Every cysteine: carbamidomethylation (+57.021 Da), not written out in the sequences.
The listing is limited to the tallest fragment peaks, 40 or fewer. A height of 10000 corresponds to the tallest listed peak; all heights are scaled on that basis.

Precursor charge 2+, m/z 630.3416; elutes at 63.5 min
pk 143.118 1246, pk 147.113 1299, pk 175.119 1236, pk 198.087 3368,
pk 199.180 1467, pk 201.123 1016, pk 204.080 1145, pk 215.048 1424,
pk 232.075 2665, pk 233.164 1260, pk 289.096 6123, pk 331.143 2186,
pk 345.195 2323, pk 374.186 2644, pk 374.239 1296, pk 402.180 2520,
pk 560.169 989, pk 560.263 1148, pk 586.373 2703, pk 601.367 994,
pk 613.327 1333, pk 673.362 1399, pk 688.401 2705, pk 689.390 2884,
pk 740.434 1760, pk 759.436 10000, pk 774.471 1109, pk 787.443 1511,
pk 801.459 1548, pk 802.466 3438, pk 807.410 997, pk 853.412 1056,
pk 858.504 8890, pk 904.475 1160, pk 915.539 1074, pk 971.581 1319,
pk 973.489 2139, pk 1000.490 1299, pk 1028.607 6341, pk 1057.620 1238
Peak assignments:
- y1, 147.11
- a2, 204.08
- b2, 232.08
- b3, 289.10
- internal-CGL, 331.14
- a4, 374.19
- y3, 374.24
- b4, 402.18
- y5, 601.37
- y6, 688.40
- y7, 759.44
- y8, 858.50
- y9, 971.58
- b10, 1000.49
- y10, 1028.61
Best match: ACGLVASNLNLK (very high)
PTMs: only the fixed ones
Elemental formula: C53H94N16O17S
Theoretical neutral mass: 1258.6704 Da
Precursor mass error: -1.4 ppm
Explained intensity: 56%
Bonds covered: 9 of 11

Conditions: Species sampled: Homo sapiens. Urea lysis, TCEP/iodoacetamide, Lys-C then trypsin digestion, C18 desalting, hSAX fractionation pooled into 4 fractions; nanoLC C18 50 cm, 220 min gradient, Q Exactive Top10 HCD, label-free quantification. Conditions of this sample: strain: NB4; material: cells; medium: RPMI-1640; method: label-free nanoLC-MS/MS, Q Exactive, Top10 HCD. The digesting enzyme was trypsin. Peptide fragmentation: HCD.